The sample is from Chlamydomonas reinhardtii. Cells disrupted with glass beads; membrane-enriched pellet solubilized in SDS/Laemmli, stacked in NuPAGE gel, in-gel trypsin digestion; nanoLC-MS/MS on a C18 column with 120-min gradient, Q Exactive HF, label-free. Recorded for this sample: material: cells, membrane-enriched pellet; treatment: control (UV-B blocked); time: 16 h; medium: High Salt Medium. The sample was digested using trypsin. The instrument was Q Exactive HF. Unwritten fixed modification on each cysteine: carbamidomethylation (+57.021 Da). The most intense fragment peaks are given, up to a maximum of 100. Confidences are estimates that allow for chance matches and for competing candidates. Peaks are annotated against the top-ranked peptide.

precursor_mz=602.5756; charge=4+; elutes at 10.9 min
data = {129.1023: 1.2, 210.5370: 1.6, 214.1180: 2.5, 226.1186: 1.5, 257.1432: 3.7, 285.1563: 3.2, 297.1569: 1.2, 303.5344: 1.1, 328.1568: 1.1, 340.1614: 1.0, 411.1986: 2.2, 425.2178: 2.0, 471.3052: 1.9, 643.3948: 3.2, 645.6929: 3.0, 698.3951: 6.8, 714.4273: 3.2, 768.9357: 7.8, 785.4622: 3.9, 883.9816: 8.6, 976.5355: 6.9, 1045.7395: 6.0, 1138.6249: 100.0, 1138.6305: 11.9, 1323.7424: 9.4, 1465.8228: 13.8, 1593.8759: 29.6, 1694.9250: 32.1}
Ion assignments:
- y4, 471.3052
- y6, 643.3948
- y7, 714.4273
- y8, 785.4622
- y12, 1138.6305
- y14, 1323.7424
- y16, 1465.8228
- y17^2, 768.9357
- y18, 1593.8759
- y19, 1694.9250
- b3, 214.1180
- b4, 285.1563
- internal-PQ, 226.1186
Best hit: AAAATAGGAATGAAAGKPQGAAATAAKPR
Posterior probability: 90%
Precursor error: +0.2 ppm | Explained intensity: 46% | Bonds covered: 12 of 28 | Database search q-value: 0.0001 | Protein's organism: Chlamydomonas reinhardtii | Neutral mass: 2406.273 Da | Stretches of unproven order: T5-A10, G16-K17, P18-A21, T24-A25, A26-R29